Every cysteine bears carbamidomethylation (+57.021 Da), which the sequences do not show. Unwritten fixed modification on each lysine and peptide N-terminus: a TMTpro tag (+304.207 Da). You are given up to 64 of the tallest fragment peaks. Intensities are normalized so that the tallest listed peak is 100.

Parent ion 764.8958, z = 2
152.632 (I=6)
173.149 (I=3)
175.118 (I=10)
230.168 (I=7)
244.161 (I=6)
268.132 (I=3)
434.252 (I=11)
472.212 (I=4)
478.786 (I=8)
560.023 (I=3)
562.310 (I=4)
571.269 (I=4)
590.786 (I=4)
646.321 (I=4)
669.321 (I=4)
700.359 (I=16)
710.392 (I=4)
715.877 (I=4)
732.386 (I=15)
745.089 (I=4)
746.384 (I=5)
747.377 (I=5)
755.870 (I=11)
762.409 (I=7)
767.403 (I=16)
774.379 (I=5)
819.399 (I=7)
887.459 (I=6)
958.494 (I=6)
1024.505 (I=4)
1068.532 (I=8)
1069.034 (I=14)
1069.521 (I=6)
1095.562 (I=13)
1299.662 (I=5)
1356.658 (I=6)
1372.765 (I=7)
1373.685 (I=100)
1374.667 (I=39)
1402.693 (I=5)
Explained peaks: 175.118 [y(1)], 710.392 [y(8)], 767.403 [y(9)], 1024.505 [y(12)], 1095.562 [y(13)], 434.252 [b(1)], 562.310 [b(3)], 762.409 [b(5)], 819.399 [b(6)]
Best candidate: EAGAEGPPAGAAAR
Est. probability: 90%
Mods: only the fixed ones | Theoretical neutral mass: 1527.7966 Da | Share of listed intensity explained: 19% | Backbone bonds with an ion: 6 of 13 | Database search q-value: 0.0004 | Taxon: Homo sapiens | Measured neutral mass: 1527.777 Da | Order taken from the database: A4-E5, P7-A13

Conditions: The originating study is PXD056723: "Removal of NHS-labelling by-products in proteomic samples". Organisms in this study: Homo sapiens and Bos taurus. The sample: strain: Expi293; material: cell line tryptic peptides; treatment: Tris quench. Enzyme: trypsin. The mass spectrometer used was Orbitrap Ascend, with HCD as the fragmentation method.